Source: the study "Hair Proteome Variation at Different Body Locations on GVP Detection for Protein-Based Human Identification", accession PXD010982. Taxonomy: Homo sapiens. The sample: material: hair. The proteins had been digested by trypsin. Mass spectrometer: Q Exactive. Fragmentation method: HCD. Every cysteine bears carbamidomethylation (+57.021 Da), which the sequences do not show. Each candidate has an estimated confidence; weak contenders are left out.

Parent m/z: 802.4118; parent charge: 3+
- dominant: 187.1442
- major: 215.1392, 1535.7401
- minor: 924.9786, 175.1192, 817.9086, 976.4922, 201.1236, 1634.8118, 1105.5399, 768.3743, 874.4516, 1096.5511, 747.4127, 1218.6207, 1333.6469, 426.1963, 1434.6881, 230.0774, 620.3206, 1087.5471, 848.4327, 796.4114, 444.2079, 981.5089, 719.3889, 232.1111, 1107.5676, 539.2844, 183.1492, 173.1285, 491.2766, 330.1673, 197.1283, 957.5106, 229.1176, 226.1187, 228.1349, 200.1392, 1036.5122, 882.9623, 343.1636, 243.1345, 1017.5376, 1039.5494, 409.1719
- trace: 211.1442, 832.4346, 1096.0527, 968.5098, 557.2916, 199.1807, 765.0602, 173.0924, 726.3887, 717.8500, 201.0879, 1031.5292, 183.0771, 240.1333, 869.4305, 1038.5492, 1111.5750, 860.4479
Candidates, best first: {"TLDNLTIVTTDLEQEVEGMRK": "99%"}
Modified residues: none
Error: -0.8 ppm
Share of listed intensity explained: 70%
From protein: Keratin, type I cytoskeletal 23 (KRT23, Q9C075)
Protein positions: 181-201
Taxon: Homo sapiens
Observed mass: 2404.214 Da
Peak assignments:
- 491.2766: y4
- 620.3206: y5
- 719.3889: y6
- 848.4327: y7
- 976.4922: y8
- 1105.5399: y9
- 1218.6207: y10
- 1333.6469: y11
- 1434.6881: y12
- 717.8500: y12^2+
- 1535.7401: y13
- 768.3743: y13^2+
- 1634.8118: y14
- 817.9086: y14^2+
- 874.4516: y15^2+
- 924.9786: y16^2+
- 981.5089: y17^2+
- 1096.0527: y19^2+
- 215.1392: b2
- 330.1673: b3
- 444.2079: b4
- 557.2916: b5
- 1087.5471: y19-17^2+
- 197.1283: b2-18
- 426.1963: b4-18
- 539.2844: b5-18
- 187.1442: a2
- 796.4114: p-18^3+
- 173.1285: VT-28 internal
- 200.1392: NL-28 internal
- 201.1236: VT internal
- 228.1349: NL internal
- 229.1176: LD internal
- 230.0774: DN internal
- 243.1345: LE internal
- 343.1636: LDN internal
- 1096.5511: y19^2+ M+1